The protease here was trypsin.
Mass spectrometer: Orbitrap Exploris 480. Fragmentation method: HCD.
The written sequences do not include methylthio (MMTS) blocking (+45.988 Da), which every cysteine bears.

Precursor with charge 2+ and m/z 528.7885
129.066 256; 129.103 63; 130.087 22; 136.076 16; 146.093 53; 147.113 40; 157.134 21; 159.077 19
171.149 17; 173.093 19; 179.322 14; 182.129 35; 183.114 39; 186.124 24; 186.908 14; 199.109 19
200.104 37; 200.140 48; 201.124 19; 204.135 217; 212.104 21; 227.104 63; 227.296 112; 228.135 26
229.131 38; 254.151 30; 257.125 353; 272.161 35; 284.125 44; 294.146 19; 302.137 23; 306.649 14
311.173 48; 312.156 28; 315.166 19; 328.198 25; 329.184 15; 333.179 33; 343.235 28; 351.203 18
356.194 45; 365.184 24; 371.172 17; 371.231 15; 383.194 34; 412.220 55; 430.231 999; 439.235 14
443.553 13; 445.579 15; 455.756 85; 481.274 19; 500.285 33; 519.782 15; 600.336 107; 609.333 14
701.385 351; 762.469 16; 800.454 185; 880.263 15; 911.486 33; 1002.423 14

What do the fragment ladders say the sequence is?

Precursor neutral mass is 1055.562 Da (m/z 528.7885, charge state 2+).

y series, read from the C-terminus, starting from water plus a proton (19.018):
y1 147.113: +128.095 = K
y2 204.135: +57.022 = G
y3 333.179: +129.044 = E
y4 430.231: +97.052 = P
y6 600.336: +170.105 = a gap, perhaps A + V, or G + L/I
y7 701.385: +101.049 = T
y8 800.454: +99.069 = V
Difference between MH+ and the last y ion: 256.12 = a gap consistent with Q + Q

The b ladder begins at 1.007 (a proton) and is read from the N-terminus:
b? 129.066: +128.059 = a gap, perhaps Q, or A + G
b? 257.125: +128.059 = Q
b? 356.194: +99.069 = V

From these steps alone: <128.059>QVT<170.105>PEGK.

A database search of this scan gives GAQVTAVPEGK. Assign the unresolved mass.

128.059 Da is GA, whose residues add up to 128.059.
170.105 Da is AV, whose residues add up to 170.106.
The peptide's calculated mass is 1055.561 Da.

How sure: secure
Assigned peaks: b2 129.066, y1-H2O 129.103, y1-NH3 130.087, y1 147.113, internal TA 173.093, internal VT-H2O 183.114, y2-H2O 186.124, internal PE-CO 199.109, internal AQ 200.104, internal QV-CO 200.140, internal VT 201.124, y2 204.135, internal PE 227.104, internal QV 228.135, a3 229.131, internal VTA-H2O 254.151, b3 257.125, internal VTA 272.161, internal PEG 284.125, internal QVT-H2O 311.173, y3-H2O 315.166, a4 328.198, internal QVT 329.184, y3 333.179, b4 356.194, internal VTAV 371.231, internal VPEG 383.194, y4-H2O 412.220, y4 430.231, b5-H2O 439.235, y9-H2O++ 455.756, p-H2O++ 519.782, y6 600.336, b7-H2O 609.333, y7 701.385, y8 800.454, y9-NH3 911.486